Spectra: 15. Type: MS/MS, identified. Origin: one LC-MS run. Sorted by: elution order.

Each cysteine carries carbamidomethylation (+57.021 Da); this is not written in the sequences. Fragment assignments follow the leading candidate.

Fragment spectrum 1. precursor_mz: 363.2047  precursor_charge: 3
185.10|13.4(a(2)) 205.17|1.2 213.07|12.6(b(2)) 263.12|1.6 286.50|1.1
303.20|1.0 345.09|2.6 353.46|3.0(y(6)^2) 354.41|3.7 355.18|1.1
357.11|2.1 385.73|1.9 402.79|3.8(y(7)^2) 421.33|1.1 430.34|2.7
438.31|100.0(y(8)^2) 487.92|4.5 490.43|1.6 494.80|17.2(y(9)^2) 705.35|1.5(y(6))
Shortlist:
- VLAVDEEKGK [probable]
PTMs: none; Bond coverage: 4 of 9; Protein match: General stress protein 13 (yugI, P80870); Residues: 62-71

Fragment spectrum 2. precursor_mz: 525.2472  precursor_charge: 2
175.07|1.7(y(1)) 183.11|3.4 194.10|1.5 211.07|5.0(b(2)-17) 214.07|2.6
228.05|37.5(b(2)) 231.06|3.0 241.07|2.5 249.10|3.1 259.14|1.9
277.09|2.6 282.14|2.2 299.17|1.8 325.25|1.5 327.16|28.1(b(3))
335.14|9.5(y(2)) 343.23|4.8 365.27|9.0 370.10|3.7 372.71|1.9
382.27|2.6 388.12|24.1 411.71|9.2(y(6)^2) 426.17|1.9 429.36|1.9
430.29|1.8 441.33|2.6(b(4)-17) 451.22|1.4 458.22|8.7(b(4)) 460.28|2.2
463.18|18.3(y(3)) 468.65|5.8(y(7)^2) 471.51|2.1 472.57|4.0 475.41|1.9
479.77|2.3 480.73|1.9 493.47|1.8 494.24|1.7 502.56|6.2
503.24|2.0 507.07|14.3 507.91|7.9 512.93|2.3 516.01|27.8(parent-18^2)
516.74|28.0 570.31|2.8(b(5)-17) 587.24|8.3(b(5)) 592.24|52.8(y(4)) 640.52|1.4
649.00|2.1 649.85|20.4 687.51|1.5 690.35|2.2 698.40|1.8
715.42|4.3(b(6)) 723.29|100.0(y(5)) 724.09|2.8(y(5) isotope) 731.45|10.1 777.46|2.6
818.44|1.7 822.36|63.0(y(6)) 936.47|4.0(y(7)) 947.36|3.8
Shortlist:
- LNVMEQCR [confident]
PTMs: only the fixed ones; Bond coverage: 7 of 7; Protein match: Inosose dehydratase (iolE, P42416); Residues: 217-224

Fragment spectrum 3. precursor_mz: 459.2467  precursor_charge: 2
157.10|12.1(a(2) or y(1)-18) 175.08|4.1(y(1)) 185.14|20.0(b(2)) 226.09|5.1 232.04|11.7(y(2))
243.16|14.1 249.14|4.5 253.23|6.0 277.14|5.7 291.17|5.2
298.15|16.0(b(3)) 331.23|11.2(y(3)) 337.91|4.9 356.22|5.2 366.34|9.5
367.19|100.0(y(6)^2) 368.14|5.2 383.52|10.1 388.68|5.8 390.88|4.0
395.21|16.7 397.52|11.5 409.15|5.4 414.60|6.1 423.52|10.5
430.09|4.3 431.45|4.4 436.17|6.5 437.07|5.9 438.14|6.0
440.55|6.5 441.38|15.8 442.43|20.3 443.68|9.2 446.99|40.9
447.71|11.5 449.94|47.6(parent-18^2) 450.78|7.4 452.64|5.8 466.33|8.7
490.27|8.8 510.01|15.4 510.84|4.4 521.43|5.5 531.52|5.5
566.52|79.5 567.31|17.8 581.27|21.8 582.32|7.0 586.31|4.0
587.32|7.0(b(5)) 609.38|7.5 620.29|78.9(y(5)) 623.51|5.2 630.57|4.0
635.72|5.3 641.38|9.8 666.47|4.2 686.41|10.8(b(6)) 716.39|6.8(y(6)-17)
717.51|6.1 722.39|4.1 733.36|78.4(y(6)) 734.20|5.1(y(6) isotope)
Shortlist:
- ALLCEVGR [confident]
PTMs: only the fixed ones; Bond coverage: 5 of 7; Protein match: Segregation and condensation protein B (scpB, P35155); Residues: 131-138

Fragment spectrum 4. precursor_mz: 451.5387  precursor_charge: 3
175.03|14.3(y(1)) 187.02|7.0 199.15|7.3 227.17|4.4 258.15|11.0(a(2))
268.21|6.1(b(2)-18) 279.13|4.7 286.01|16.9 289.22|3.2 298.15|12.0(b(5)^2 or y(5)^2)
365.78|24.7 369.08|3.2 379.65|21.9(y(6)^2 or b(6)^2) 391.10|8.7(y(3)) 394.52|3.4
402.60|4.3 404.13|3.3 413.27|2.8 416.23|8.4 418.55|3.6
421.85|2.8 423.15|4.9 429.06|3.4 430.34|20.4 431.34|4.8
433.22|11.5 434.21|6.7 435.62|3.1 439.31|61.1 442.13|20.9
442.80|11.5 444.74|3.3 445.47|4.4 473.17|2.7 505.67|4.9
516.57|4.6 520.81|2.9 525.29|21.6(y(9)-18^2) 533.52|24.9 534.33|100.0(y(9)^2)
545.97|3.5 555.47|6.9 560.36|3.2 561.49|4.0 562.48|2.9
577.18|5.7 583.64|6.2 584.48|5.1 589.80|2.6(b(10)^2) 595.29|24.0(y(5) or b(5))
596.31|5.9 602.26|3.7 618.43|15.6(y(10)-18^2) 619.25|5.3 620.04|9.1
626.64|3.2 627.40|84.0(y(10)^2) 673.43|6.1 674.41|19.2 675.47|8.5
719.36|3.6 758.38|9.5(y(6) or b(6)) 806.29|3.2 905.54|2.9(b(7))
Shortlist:
- VWGHDYFGTDR [confident]
PTMs: none; Bond coverage: 5 of 10; Protein match: Transcriptional regulatory protein CssR (cssR, O32192); Residues: 184-194

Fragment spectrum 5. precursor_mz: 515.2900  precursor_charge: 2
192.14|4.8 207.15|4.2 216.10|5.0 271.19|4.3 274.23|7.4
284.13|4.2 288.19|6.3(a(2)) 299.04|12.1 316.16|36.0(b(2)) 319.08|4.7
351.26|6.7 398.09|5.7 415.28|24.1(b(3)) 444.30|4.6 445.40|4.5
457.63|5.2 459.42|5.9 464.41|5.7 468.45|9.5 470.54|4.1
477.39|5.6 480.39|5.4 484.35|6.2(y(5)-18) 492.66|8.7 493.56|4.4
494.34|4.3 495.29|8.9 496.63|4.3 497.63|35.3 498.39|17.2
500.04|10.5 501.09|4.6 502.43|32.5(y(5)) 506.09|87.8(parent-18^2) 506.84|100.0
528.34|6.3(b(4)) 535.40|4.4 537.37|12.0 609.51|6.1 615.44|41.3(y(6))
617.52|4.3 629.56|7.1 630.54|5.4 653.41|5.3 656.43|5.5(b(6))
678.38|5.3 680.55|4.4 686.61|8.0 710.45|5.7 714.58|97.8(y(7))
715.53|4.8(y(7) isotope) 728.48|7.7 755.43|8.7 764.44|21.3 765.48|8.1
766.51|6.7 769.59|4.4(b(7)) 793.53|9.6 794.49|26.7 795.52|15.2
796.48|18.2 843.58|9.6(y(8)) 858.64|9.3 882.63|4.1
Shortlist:
- WEVLGAINK [confident]
PTMs: none; Bond coverage: 6 of 8; Protein match: Uncharacterized protein YtqA (ytqA, O35008); Residues: 292-300

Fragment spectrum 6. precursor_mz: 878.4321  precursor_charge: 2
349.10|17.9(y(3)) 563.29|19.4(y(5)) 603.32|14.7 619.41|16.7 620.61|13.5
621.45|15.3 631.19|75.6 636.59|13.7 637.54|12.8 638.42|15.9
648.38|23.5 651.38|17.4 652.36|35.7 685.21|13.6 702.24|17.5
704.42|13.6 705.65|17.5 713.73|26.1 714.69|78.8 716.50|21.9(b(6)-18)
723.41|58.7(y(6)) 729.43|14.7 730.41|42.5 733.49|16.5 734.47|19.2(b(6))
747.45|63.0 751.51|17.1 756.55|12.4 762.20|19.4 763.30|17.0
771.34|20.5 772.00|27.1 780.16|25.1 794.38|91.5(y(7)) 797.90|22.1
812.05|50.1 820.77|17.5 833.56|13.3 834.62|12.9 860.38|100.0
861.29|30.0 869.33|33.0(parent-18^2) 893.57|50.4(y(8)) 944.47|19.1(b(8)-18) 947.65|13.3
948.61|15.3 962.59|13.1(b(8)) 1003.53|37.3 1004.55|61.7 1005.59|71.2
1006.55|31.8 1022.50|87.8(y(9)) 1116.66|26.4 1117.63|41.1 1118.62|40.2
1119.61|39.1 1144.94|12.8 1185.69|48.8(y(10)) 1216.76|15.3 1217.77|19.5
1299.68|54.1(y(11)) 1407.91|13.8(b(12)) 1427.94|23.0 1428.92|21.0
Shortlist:
- LETINYEVACTISSR [confident]
PTMs: only the fixed ones; Bond coverage: 8 of 14; Protein match: Alanine racemase 1 (alr1, P10725); Residues: 350-364

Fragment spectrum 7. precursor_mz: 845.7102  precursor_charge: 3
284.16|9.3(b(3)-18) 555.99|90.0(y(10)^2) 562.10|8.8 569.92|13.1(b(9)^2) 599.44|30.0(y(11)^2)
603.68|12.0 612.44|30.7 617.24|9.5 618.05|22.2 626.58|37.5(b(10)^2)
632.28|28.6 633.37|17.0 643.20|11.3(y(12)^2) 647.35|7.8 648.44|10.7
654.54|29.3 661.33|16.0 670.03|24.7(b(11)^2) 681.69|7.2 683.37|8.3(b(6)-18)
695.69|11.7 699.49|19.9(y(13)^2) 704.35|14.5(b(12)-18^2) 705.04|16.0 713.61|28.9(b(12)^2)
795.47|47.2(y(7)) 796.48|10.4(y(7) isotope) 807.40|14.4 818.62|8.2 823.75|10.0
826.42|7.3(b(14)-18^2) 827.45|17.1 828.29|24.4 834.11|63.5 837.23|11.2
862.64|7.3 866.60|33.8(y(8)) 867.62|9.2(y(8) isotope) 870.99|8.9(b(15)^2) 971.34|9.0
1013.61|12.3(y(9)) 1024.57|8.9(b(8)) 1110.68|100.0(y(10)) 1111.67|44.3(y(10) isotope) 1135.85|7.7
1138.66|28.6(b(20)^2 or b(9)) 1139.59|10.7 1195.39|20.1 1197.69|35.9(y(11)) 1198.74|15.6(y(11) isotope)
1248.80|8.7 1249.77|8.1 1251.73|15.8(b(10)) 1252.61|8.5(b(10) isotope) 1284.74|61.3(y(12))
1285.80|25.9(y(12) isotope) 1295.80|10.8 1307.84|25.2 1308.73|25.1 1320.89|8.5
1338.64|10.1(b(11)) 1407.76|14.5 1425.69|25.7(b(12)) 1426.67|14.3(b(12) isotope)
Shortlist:
- EDGVHYYCNISSPFAYDGEAIK [probable]
PTMs: only the fixed ones; Bond coverage: 8 of 21; Protein match: Nucleoside triphosphate/diphosphate phosphatase (ygaC, Q796Z1); Residues: 79-100

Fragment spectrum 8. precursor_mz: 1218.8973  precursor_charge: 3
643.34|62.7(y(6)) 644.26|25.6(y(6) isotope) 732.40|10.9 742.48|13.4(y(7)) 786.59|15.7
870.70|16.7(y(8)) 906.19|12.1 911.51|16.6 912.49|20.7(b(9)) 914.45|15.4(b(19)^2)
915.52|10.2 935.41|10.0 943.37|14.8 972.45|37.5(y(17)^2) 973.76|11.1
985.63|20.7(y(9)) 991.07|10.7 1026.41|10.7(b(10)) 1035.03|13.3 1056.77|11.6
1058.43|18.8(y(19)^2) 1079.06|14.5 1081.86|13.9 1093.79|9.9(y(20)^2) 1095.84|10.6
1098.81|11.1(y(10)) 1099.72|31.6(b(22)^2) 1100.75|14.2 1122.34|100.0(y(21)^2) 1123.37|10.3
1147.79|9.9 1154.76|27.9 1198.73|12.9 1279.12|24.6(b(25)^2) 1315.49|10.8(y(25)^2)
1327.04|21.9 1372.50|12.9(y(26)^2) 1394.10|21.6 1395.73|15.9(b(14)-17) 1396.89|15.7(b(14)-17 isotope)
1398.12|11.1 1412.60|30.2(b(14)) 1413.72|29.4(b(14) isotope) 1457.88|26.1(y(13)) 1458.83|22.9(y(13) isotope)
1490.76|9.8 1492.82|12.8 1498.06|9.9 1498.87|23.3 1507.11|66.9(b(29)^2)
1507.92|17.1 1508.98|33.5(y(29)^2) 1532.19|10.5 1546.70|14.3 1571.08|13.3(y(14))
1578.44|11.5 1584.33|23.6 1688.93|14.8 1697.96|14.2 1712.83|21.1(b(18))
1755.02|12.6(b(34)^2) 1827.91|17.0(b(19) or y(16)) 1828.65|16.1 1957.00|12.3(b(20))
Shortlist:
- CGGVQHTGDNLTGDGAGDDEQIMIDLDKVPGNIDK [confident]
PTMs: only the fixed ones; Bond coverage: 17 of 34; Protein match: Stress response protein SCP2 (yceC, P81100); Residues: 80-114

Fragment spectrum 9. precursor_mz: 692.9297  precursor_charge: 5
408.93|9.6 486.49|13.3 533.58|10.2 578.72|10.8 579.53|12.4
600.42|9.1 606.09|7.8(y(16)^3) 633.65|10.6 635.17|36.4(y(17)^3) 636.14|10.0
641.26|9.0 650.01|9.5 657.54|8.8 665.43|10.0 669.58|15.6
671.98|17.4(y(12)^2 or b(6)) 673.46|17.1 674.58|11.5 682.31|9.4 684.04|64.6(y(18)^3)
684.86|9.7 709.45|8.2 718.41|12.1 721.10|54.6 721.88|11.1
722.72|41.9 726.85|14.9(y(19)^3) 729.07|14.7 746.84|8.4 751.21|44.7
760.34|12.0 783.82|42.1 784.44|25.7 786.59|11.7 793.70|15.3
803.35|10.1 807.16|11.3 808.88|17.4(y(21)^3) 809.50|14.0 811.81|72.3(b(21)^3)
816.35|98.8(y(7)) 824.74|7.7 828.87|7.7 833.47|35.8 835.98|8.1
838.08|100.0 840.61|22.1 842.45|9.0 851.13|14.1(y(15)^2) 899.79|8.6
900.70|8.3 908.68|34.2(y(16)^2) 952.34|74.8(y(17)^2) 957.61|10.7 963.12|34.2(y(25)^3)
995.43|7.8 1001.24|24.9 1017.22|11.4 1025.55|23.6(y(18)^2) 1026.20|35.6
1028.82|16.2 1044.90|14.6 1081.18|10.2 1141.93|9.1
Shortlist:
- LSEMNPDHIFVQFSDDENADKPDALKDLEK [confident]
PTMs: none; Bond coverage: 9 of 29; Protein match: Iron-uptake system-binding protein (feuA, P40409); Residues: 242-271

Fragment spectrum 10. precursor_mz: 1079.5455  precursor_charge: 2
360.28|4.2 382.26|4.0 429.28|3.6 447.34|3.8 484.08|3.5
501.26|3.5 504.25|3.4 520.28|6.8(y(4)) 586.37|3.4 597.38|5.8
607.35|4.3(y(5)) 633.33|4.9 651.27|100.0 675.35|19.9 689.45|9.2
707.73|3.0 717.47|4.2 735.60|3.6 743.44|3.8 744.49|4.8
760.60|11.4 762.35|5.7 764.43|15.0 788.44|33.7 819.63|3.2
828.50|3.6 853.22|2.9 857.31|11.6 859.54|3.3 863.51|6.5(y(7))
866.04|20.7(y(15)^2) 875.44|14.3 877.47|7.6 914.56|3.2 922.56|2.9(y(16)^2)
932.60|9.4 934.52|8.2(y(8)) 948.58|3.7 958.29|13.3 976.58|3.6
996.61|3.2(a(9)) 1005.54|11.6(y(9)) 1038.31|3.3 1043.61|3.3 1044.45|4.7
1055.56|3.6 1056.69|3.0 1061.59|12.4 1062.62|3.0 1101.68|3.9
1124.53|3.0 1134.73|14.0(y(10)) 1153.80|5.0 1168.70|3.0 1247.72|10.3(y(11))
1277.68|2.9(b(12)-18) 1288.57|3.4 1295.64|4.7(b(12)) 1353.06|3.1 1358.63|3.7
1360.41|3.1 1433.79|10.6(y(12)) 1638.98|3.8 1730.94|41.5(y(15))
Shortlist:
- EQGIPAEWIEAAQQSPIYK [confident]
PTMs: none; Bond coverage: 10 of 18; Protein match: Nitrate reductase beta chain (narH, P42176); Residues: 311-329

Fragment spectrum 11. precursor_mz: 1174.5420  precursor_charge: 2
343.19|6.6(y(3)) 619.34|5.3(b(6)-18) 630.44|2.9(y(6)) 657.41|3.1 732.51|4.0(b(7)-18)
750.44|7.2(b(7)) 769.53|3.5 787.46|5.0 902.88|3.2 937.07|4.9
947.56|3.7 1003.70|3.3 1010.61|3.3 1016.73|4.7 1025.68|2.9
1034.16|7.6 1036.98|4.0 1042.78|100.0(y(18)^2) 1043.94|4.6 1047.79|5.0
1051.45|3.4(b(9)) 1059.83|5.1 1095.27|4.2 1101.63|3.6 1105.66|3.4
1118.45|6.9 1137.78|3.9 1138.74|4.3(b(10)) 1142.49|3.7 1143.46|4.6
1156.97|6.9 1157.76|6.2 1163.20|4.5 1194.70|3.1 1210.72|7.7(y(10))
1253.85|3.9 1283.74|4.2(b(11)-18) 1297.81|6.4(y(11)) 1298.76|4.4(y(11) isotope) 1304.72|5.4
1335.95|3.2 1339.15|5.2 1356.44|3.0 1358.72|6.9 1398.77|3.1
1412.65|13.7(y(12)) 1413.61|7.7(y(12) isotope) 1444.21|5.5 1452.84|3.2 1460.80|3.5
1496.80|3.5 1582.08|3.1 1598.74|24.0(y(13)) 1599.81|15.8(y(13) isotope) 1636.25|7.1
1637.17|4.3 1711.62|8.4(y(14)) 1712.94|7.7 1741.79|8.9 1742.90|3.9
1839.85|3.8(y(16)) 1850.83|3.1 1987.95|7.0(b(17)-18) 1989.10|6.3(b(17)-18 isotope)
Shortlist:
- TYPFGAIWDSYCEQMGVPVK [confident]
PTMs: only the fixed ones; Bond coverage: 9 of 19; Protein match: L-rhamnose isomerase (rhaA, O05264); Residues: 380-399

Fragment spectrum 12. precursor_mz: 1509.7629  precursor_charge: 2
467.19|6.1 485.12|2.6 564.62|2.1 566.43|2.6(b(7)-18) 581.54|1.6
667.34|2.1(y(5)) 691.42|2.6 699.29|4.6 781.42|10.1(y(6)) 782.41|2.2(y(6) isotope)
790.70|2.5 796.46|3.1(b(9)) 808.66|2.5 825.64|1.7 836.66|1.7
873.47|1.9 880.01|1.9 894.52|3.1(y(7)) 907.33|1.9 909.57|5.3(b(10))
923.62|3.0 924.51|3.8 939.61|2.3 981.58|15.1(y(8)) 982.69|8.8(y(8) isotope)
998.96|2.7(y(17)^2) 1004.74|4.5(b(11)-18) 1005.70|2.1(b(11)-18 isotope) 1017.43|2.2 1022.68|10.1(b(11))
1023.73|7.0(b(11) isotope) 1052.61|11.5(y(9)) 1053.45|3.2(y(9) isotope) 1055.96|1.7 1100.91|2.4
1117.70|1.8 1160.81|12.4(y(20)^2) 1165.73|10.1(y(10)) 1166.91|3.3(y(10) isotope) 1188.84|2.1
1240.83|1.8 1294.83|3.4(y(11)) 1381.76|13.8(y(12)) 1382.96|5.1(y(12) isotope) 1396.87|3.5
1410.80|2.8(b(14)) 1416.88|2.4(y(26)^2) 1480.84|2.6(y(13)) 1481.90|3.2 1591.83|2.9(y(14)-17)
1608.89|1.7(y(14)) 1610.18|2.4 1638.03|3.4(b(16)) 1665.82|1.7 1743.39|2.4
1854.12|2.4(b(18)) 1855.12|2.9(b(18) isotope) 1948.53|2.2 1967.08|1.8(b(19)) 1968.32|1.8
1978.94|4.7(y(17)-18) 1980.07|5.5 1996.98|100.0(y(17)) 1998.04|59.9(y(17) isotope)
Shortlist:
- SVAGAVVDPLLPCMQVSELASLNNNTYR [probable]
PTMs: only the fixed ones; Bond coverage: 15 of 27; Protein match: NAD kinase 2 (nadK2, O34934); Residues: 169-196

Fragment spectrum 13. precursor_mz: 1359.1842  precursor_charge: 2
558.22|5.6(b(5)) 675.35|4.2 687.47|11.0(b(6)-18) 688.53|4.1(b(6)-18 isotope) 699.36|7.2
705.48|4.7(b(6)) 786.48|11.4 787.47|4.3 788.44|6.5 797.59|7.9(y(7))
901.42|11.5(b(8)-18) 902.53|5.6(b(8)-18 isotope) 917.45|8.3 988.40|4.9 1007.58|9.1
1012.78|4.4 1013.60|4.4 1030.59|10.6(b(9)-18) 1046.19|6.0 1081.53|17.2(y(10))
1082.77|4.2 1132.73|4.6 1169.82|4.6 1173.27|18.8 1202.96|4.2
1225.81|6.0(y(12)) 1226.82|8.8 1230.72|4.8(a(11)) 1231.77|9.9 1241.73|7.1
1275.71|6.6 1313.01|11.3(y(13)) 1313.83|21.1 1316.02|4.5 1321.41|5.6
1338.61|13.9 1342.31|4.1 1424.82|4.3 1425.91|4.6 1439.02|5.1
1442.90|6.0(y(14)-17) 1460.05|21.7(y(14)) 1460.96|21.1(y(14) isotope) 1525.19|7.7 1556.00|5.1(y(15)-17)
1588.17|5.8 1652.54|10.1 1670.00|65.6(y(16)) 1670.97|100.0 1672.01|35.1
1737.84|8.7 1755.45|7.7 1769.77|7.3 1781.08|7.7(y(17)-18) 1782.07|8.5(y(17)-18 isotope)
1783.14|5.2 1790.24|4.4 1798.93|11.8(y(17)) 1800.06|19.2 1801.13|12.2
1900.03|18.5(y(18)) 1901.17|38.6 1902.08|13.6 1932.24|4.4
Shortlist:
- EEDLAFLTEPIFSGSGLNDVSIHVK [probable]
PTMs: none; Bond coverage: 10 of 24; Protein match: Surfactin synthase subunit 1 (srfAA, P27206); Residues: 362-386

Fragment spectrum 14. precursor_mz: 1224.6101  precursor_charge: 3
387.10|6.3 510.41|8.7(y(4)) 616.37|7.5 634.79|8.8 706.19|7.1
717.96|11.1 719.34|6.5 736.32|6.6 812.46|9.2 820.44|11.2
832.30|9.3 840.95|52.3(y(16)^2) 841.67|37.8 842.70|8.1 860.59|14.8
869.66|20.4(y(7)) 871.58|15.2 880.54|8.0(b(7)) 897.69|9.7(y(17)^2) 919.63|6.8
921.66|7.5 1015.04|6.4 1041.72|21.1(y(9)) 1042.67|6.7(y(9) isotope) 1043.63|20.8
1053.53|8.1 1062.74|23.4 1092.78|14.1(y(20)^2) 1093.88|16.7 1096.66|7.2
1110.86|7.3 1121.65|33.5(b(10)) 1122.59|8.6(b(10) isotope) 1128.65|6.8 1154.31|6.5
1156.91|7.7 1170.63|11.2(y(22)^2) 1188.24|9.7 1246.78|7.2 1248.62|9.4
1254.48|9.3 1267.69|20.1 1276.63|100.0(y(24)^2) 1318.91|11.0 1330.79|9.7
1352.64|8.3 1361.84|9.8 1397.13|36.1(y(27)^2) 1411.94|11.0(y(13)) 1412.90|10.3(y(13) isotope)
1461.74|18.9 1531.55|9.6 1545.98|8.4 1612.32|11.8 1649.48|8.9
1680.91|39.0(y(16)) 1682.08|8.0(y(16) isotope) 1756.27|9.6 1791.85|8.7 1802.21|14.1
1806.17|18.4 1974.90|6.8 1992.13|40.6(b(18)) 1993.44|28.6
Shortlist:
- FVEVM[Oxidation]EEAGLPNGVLNYIPGDGAEIGDFLVEHPK [probable]
PTMs: oxidation on M5; Bond coverage: 10 of 33; Protein match: 1-pyrroline-5-carboxylate dehydrogenase (rocA, P39634); Residues: 217-250

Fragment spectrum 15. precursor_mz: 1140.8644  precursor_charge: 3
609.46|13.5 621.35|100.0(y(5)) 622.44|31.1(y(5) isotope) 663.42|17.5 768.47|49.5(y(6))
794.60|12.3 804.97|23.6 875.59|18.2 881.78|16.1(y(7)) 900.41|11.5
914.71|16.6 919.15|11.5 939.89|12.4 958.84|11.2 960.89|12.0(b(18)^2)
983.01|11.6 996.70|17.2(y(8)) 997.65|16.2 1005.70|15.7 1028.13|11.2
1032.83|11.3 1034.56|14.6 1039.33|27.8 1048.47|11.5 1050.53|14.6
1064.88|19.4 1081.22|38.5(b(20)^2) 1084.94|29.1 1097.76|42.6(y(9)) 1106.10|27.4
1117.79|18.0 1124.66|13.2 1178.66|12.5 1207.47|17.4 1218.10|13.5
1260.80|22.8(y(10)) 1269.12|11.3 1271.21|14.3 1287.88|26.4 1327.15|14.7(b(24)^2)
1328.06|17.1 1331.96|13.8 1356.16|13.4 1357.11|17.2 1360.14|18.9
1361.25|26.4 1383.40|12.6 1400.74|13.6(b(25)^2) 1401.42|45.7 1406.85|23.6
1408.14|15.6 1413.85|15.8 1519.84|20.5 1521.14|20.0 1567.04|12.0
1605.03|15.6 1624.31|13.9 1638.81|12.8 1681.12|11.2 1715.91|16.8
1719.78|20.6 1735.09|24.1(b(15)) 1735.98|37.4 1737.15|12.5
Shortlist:
- DVLDICSGPEECFVIGGAQLYTDLFPYADR [probable]
PTMs: only the fixed ones; Bond coverage: 8 of 29; Protein match: Dihydrofolate reductase (dfrA, P11045); Residues: 81-110

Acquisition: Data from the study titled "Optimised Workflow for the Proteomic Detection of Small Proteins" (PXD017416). The analysed material came from Bacillus subtilis subsp. subtilis str. 168. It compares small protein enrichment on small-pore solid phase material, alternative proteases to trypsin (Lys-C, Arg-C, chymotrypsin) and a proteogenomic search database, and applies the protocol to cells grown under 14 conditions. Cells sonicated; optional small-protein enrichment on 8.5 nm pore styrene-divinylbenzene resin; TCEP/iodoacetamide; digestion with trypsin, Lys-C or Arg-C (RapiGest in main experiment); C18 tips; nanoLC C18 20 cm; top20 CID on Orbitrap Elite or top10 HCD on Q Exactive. Recorded for this sample: strain: 168 trp+; material: cells; extract: trypsin digest; method: LTQ Orbitrap Elite, CID. The proteins had been digested by trypsin. Peptides were fragmented with CID. MS2 resolution: low (0.5 m/z tolerance).